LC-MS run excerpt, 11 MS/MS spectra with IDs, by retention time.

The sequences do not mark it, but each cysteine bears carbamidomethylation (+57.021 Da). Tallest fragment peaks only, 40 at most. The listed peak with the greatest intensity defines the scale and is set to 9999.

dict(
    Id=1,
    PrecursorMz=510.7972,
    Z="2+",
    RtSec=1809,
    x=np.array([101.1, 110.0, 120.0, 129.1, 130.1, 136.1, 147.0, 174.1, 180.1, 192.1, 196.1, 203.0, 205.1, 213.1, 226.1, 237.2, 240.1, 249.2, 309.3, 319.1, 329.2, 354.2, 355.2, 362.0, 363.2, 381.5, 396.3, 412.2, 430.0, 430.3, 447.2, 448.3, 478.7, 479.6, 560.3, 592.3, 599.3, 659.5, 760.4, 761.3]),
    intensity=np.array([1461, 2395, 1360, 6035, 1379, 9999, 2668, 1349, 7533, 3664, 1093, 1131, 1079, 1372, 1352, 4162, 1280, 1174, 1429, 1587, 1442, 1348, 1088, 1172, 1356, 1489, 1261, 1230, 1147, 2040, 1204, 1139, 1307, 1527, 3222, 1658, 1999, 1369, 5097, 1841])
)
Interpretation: LM[+15.9949]TVLKGSR - 0.90
Modifications: oxidation on M2 | Taxon: Mus musculus
Ions assigned: y3 at 319.1; y4 at 447.2; y5 at 560.3; y6 at 659.5; y7 at 760.4; b3 at 362.0; y4-NH3 at 430.3; y7+i at 761.3

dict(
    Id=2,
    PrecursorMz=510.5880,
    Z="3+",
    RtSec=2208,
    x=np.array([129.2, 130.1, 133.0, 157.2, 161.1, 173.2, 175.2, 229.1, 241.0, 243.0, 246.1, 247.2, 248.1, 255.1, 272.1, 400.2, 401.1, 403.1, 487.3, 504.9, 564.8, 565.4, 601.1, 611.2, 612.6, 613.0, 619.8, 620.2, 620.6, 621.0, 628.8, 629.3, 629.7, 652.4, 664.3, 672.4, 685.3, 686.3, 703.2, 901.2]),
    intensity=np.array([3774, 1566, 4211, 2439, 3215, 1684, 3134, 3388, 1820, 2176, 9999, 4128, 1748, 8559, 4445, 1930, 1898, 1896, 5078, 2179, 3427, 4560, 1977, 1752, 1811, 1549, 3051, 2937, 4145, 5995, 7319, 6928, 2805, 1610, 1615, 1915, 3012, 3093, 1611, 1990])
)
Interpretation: CIERLEQNSQPR - 0.99
Modifications: only the fixed ones | Taxon: Mus musculus
Ions assigned: y1 at 175.2; y2 at 272.1; y3 at 400.2; y4 at 487.3; y10^2 at 628.8; y11^2 at 685.3; b3 at 403.1; b5 at 672.4; y1-H2O at 157.2; a1 at 133.0; a2 at 246.1; prec-H2O^3 at 504.9

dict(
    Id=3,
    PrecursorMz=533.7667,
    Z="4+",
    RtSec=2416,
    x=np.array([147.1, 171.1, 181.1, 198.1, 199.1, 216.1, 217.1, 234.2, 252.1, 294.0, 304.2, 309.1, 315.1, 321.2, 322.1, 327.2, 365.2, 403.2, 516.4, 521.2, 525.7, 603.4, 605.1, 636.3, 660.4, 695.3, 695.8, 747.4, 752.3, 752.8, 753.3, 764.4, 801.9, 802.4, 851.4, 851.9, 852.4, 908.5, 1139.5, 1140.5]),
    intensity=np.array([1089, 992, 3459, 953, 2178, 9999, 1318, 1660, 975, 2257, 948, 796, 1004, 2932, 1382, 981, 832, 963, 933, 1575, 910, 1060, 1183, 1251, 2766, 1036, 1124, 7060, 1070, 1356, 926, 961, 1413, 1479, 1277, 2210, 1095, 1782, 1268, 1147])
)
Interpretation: SQSQVVNHICSKQDSISSK - 0.99
Modifications: only the fixed ones | Taxon: Mus musculus
Ions assigned: y1 at 147.1; y2 at 234.2; y3 at 321.2; y5 at 521.2; y6 at 636.3; y7 at 764.4; y10 at 1139.5; y12^2 at 695.8; y13^2 at 752.8; y14^2 at 802.4; y15^2 at 851.9; b2 at 216.1; b6^2 at 315.1; y3-NH3 at 304.2; y7-NH3 at 747.4; b2-H2O at 198.1; b2-NH3 at 199.1; a4 at 403.2; y10+i at 1140.5

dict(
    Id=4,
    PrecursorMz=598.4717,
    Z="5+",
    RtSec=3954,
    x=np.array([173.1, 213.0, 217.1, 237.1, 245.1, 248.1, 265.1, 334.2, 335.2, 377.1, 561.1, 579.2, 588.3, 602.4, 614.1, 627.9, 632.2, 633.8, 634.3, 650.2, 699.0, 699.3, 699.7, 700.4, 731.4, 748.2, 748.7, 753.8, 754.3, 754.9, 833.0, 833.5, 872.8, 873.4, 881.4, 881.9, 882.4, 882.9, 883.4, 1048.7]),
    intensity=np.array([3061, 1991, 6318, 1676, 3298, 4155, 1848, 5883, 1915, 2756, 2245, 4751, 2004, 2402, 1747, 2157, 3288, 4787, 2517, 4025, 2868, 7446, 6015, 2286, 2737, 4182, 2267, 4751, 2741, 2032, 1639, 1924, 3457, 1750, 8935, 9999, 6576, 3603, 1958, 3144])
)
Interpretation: SCESDAPFPVHPGTPECCTKEGLERK - 0.99
Modifications: only the fixed ones | Taxon: Mus musculus
Ions assigned: y5 at 602.4; y6 at 731.4; y12^2 at 754.3; y14^2 at 833.0; y15^2 at 881.4; y15^3 at 588.3; y16^3 at 633.8; y18^3 at 699.3; y19^3 at 748.2; b2 at 248.1; b3 at 377.1; b5 at 579.2; b6 at 650.2; b5-H2O at 561.1; b6-H2O at 632.2

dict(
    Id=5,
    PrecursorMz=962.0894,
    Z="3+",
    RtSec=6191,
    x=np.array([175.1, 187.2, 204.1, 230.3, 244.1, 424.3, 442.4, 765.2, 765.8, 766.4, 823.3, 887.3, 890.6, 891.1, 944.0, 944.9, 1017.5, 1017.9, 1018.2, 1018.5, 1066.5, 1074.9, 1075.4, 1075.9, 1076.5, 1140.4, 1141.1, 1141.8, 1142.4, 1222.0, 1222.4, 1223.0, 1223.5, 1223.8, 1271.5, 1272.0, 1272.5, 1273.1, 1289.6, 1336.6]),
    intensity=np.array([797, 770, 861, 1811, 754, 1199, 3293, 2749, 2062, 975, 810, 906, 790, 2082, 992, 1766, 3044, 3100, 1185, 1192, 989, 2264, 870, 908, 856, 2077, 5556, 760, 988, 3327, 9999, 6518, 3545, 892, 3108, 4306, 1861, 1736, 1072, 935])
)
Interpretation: ITKVYMDFLEDCCSRENPAGCYR - 0.90
Modifications: only the fixed ones | Taxon: Mus musculus
Ions assigned: y1 at 175.1; y12^2 at 765.2; y14^2 at 887.3; y15^2 at 944.0; y16^2 at 1017.9; y17^2 at 1074.9; y18^2 at 1140.4; y19^2 at 1222.4; y20^2 at 1272.0; y21^3 at 891.1; b4 at 442.4; b4-H2O at 424.3; a2 at 187.2; y13^2 or a7 at 823.3

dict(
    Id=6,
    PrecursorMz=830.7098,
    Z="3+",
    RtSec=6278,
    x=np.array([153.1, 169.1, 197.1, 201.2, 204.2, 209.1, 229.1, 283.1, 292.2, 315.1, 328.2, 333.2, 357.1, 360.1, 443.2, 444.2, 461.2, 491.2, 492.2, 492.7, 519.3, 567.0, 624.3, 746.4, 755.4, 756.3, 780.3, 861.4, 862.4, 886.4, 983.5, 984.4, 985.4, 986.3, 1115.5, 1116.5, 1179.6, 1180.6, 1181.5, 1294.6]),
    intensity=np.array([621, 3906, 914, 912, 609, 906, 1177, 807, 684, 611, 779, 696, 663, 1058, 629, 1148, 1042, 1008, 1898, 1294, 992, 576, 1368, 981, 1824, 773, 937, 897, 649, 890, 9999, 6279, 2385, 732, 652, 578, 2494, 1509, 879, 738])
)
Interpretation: EPFYKVDGQSCPVPMMYQEGK - 0.90
Modifications: only the fixed ones | Taxon: Mus musculus
Ions assigned: y2 at 204.2; y3 at 333.2; y4 at 461.2; y5 at 624.3; y6 at 755.4; y7 at 886.4; y8 at 983.5; y8^2 at 492.2; y10 at 1179.6; y3-H2O at 315.1; y4-H2O at 443.2; b2-H2O at 209.1; b3-NH3 at 357.1; b4-H2O at 519.3; b6-H2O at 746.4; b7-H2O at 861.4; b11-NH3 at 1294.6; y6+i at 756.3; y8+i at 984.4; y10+i at 1180.6

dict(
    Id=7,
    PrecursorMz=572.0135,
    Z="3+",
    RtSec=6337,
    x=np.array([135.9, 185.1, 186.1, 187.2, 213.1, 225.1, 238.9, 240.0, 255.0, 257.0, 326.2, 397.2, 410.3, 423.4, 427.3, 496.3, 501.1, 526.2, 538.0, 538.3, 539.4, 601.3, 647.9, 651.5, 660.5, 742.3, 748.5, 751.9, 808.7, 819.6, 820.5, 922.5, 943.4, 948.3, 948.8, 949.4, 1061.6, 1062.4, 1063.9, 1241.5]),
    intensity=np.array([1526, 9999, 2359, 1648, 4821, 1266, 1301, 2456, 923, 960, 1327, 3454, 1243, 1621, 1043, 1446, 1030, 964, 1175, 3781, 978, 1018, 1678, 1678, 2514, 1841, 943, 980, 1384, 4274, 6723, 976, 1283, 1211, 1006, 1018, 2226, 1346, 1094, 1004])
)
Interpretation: VLLAQKLEPAIYVTR - 0.99
Modifications: none | Taxon: Mus musculus
Ions assigned: y4 at 538.3; y5 at 651.5; y7 at 819.6; y7^2 at 410.3; y8 at 948.3; y9 at 1061.6; y13^2 at 751.9; b2 at 213.1; b3 at 326.2; b4 at 397.2; b7-H2O at 748.5; a2 at 185.1; immonium Y at 135.9; y4+i at 539.4

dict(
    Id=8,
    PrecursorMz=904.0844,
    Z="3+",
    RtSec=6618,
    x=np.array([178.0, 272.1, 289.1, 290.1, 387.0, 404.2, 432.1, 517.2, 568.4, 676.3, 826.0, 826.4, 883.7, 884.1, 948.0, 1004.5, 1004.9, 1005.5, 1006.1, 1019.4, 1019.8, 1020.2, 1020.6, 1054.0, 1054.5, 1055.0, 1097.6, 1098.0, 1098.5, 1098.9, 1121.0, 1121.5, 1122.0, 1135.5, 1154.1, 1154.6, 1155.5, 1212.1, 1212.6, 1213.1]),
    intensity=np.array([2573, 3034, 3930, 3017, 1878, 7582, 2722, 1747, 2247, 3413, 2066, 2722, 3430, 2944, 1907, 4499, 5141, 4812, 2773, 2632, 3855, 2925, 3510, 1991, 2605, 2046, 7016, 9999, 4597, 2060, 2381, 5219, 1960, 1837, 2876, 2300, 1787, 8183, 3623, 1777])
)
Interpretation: CQDLSVNQDLADTDARALYEAGER - 0.90
Modifications: only the fixed ones | Taxon: Mus musculus
Ions assigned: y4 at 432.1; y10 at 1135.5; y10^2 at 568.4; y12^2 at 676.3; y15^2 at 826.4; y16^2 at 883.7; y18^2 at 1004.9; y19^2 at 1054.0; y20^2 at 1098.0; y21^2 at 1154.1; y22^2 at 1212.1; b2 at 289.1; b3 at 404.2; b4 at 517.2; b2-NH3 at 272.1; b3-NH3 at 387.0

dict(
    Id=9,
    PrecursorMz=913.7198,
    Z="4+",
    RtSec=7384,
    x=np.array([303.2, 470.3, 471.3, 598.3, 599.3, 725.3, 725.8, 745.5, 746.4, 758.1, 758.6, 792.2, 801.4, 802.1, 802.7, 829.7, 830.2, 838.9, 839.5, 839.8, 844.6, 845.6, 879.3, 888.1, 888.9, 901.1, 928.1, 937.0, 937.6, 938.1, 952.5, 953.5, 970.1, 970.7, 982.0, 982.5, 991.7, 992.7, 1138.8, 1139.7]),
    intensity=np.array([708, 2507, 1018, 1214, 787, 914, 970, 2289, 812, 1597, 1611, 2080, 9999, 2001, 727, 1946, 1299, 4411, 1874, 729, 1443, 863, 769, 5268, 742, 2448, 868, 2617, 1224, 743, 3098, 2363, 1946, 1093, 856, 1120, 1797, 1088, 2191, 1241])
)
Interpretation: YRPSFVSDKRPQTVEGDHGDEIFFVFGAPLLK - 0.90
Modifications: none | Taxon: Mus musculus
Ions assigned: y4 at 470.3; y6 at 598.3; y7 at 745.5; y8 at 844.6; y9 at 991.7; y10 at 1138.8; y24^3 at 901.1; b8 at 952.5; b17^2 at 982.5; b20^3 at 758.1; b21^3 at 801.4; b22^3 at 838.9; b23^3 at 888.1; b24^3 at 937.0; b25^3 at 970.1; b2-NH3 at 303.2; y4+i at 471.3; y7+i at 746.4; y8+i at 845.6; b8+i at 953.5; y9+i at 992.7; y10+i at 1139.7

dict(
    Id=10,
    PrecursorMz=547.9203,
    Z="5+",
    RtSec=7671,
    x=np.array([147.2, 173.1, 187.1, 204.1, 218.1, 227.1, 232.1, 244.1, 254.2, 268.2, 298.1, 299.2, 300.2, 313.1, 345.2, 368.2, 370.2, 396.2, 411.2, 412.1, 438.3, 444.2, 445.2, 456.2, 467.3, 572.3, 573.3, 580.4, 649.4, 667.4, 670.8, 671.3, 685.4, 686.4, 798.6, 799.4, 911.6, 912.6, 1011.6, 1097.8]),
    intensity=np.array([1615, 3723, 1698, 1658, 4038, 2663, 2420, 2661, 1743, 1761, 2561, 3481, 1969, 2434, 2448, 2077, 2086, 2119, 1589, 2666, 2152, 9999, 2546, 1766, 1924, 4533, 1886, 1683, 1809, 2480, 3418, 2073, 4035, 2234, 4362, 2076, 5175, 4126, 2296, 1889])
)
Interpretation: VKAAPLSLCALTAVDQSVLLLKPEAK - 0.99
Modifications: only the fixed ones | Taxon: Mus musculus
Ions assigned: y1 at 147.2; y2 at 218.1; y4 at 444.2; y5 at 572.3; y6 at 685.4; y7 at 798.6; y8 at 911.6; y8^2 at 456.2; y10 at 1097.8; y12^2 at 670.8; b3 at 299.2; b4 at 370.2; b5 at 467.3; b6 at 580.4; b7 at 667.4; b10 at 1011.6; y4+i at 445.2; y5+i at 573.3; y6+i at 686.4; y7+i at 799.4

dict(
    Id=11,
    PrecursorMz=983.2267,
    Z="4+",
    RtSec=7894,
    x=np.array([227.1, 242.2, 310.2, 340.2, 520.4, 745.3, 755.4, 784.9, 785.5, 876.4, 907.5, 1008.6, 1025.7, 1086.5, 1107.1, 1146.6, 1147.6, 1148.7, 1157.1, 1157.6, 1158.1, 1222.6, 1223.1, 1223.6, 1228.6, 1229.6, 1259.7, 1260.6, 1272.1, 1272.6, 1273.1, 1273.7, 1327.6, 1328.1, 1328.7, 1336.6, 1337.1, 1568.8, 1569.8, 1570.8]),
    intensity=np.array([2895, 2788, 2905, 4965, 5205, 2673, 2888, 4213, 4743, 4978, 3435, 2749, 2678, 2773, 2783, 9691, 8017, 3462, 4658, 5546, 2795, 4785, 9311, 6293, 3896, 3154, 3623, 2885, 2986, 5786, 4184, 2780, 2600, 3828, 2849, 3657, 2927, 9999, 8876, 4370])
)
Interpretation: IPELSQSLDYIQVMTYDLHDPKDGYTGENSPLYK - 0.90
Modifications: none | Taxon: Mus musculus
Ions assigned: y2 at 310.2; y4 at 520.4; y8 at 907.5; y9 at 1008.6; y11 at 1228.6; y14 at 1568.8; y14^2 at 784.9; y20^2 at 1157.1; y21^2 at 1222.6; y22^2 at 1272.6; y33^3 at 1273.1; b3 at 340.2; b4^2 at 227.1; b7 at 755.4; b10 at 1146.6; b11 at 1259.7; b10+i at 1147.6; y11+i at 1229.6; b11+i at 1260.6; y14+i at 1569.8

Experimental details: The sample was sourced from Mus musculus. The enzyme used for digestion was trypsin. Fragment tolerance: 0.5 m/z.